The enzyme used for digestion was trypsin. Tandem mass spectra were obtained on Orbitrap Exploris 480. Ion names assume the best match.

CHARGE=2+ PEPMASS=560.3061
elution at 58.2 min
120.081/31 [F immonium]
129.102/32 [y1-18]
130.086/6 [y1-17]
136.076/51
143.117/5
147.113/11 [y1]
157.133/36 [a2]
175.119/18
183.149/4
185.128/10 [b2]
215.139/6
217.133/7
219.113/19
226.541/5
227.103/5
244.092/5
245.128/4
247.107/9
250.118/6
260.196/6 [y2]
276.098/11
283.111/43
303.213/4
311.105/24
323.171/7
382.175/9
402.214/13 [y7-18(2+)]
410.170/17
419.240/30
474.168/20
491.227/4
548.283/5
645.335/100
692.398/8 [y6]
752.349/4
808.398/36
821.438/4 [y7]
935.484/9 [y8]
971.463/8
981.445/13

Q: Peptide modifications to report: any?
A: Nope.

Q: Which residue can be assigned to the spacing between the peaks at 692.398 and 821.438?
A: The peaks are 129.040 apart, matching glutamate (E) with residue mass 129.043.

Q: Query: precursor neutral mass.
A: The calculation (m/z − 1.00728) × 2 returns 1118.598 Da.

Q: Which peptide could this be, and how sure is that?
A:
1. ALNEGFVEIK, probability 99%
Likely interfering peptide: M(ox)YYPEPFR/2 at m/z 559.75, with y1 175.119, b2 311.105, y3 419.240, b3 474.168, y4 548.283, y5 645.335, y6 808.398, y7 971.463